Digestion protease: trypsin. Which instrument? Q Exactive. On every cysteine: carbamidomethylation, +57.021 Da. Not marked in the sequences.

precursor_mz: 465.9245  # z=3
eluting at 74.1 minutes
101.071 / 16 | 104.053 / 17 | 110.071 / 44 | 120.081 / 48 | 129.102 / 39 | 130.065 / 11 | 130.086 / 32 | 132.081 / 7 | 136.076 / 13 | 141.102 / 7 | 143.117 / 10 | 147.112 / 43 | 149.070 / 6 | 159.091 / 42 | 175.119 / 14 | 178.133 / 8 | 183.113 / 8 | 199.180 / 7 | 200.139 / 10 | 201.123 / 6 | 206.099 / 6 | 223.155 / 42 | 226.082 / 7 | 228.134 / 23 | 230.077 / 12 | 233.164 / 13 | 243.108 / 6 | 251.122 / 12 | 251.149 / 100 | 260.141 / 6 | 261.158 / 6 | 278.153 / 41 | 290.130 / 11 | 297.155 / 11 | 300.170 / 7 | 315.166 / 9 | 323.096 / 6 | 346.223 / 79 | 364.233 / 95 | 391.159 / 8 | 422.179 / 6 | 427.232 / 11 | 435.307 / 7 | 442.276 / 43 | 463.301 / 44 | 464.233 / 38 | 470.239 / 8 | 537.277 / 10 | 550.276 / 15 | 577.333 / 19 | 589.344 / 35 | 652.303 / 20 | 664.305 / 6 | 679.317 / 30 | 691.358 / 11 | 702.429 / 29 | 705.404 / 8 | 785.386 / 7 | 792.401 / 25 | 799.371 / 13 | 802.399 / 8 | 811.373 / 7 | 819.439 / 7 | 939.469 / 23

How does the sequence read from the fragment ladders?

Precursor at m/z 465.9245 and 3+, hence neutral mass 1394.752 Da.

y ladder, starting at 19.018 for water plus a proton, read from the C-terminus:
y1 147.112: +128.094 = K
y2 278.153: +131.041 = M
y3 464.233: +186.080 = W
y5 691.358: +227.125 = a gap that fits A + R, or L/I + N, or Q + V (order open)
MH+ minus the last y ion: 704.40 = a stretch of undetermined residues

Reading the b ions from the N-terminus, with a proton (1.007) as the start:
b2 251.149: +250.142 = a gap that fits H + L/I (order open)
b3 364.233: +113.084 = L/I
b4 463.301: +99.068 = V
b6 705.404: +242.103 = a gap that fits N + Q (order open)
b7 819.439: +114.035 = N

The complement of y 464.233 lies 113.09 from b 819.439: L/I

These steps get as far as [gap 250.142]LV[gap 242.103]NLWMK, leaving the gaps open. Leu and Ile weigh the same, so both are written L.

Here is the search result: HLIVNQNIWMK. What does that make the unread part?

HL weighs 250.143, for the gap of 250.142.
NQ weighs 242.102, for the gap of 242.103.
The peptide's calculated mass is 1394.749 Da.

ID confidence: 99%
Explained peaks: Imm-Q (101.07); Imm-M (104.05); Imm-H (110.07); y1-H2O (129.10); y1-NH3 (130.09); y1 (147.11); Imm-W (159.09); internal-NI-CO (200.14); a2 (223.16); internal-NI (228.13); internal-NQ (243.11); b2 (251.15); y2-H2O (260.14); y2 (278.15); internal-IW (300.17); b3-H2O (346.22); b3 (364.23); a4 (435.31); b4 (463.30); y3 (464.23); y5 (691.36); b6 (705.40); b7 (819.44)
Likely interfering peptide: LGDGLFLESCRK [z=3] - y4 (550.28); y5 (679.32); y6 (792.40); y7 (939.47)